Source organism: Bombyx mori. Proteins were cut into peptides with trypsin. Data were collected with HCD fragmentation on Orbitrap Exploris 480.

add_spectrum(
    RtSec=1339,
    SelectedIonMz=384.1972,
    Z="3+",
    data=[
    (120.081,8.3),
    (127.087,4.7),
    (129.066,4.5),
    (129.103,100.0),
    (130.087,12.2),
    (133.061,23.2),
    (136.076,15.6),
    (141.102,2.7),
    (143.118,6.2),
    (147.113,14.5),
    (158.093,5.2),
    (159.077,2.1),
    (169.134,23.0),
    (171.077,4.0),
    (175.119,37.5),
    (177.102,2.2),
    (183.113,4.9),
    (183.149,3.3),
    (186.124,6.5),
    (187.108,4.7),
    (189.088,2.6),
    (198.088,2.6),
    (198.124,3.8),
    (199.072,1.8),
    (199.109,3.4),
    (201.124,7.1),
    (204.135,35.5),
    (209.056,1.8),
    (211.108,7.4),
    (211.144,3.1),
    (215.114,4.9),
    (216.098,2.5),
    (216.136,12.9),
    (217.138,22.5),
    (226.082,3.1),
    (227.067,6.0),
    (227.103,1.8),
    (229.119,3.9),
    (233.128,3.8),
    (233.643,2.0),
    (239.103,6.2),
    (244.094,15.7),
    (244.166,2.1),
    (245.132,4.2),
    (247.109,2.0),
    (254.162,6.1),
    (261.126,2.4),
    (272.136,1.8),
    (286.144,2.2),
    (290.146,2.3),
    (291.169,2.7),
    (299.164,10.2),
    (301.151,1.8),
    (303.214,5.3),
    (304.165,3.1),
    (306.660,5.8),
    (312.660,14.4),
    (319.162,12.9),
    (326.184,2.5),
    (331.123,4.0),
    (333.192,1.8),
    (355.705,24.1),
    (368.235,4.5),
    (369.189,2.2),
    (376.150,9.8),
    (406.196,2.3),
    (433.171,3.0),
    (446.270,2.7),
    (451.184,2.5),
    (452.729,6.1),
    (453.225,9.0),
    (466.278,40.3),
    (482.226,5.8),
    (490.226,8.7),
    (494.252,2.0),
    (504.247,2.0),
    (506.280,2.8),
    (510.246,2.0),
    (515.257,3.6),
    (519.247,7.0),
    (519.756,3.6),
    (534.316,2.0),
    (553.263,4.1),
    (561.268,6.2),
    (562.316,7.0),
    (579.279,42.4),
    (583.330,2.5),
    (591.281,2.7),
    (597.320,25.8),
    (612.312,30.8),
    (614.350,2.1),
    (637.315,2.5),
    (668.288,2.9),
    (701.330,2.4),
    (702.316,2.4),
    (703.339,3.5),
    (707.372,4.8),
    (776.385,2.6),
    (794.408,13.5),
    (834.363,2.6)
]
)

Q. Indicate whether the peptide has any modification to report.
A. Negative.

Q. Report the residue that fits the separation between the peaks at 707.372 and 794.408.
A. Spacing 87.036 -> serine (S), residue mass 87.032.

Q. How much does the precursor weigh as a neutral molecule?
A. M = (m/z − 1.00728) × 3 = 1149.570 Da.

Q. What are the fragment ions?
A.
129.103	y1-H2O
130.087	y1-NH3
136.076	Y immonium
147.113	y1
186.124	y2-H2O
187.108	y2-NH3
201.124	a2
204.135	y2
211.108	b2-H2O
229.119	b2
290.146	y5(2+)
301.151	y3-H2O
319.162	y3
331.123	internal-DQS
376.150	internal-PYD
433.171	internal-PYDG
452.729	y8-H2O(2+)
453.225	y8-NH3(2+)
482.226	y4
504.247	internal-KPYD
510.246	y9-H2O(2+)
519.247	y9(2+)
561.268	y5-H2O
579.279	y5
707.372	y6
794.408	y7

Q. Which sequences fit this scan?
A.
#1 IDQSKPYDGK | 0.99
Likely interfering peptide: TDFDSGK, charge 2, m/z 385.17; its peaks: y3 291.169, y4 406.196, y5 553.263, y6 668.288